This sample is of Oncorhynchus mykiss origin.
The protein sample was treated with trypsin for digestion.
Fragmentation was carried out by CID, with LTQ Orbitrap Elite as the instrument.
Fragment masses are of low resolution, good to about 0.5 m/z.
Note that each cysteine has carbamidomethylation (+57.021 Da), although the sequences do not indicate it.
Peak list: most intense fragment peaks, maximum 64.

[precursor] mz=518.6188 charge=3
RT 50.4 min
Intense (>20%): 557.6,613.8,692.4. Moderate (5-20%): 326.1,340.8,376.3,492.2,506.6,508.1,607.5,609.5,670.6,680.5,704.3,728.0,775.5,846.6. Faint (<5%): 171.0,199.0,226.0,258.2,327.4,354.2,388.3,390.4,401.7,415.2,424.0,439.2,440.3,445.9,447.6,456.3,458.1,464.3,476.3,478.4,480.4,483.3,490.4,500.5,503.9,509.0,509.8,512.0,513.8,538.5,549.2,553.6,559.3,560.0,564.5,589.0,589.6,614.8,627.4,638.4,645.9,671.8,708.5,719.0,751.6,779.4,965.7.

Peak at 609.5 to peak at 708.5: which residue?
It works out to 99.0, which fits valine (V) (residue mass 99.1).

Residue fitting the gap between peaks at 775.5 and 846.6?
The gap comes to 71.1. The residue that fits is alanine (A), residue mass 71.0.

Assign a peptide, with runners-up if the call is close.
VAAVHMVAADLETVK
How sure: 99%
Not ruled out: nothing close

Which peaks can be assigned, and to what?
171.0 -> b2, 388.3 -> y7²⁺, 390.4 -> b8²⁺, 476.3 -> y4, 478.4 -> b5, 483.3 -> b10²⁺, 607.5 -> y11²⁺, 609.5 -> b6, 692.4 -> y13²⁺, 708.5 -> b7, 728.0 -> y14²⁺, 775.5 -> y7, 779.4 -> b8, 846.6 -> y8

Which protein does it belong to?
Vitellogenin (vtg1, Q92093), residues 400 to 414; number of other genes with the same peptide: 41.

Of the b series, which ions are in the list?
b2, b5, b6, b7, b8 and b10.

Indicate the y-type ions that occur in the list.
y4, y7, y8, y11, y13 and y14.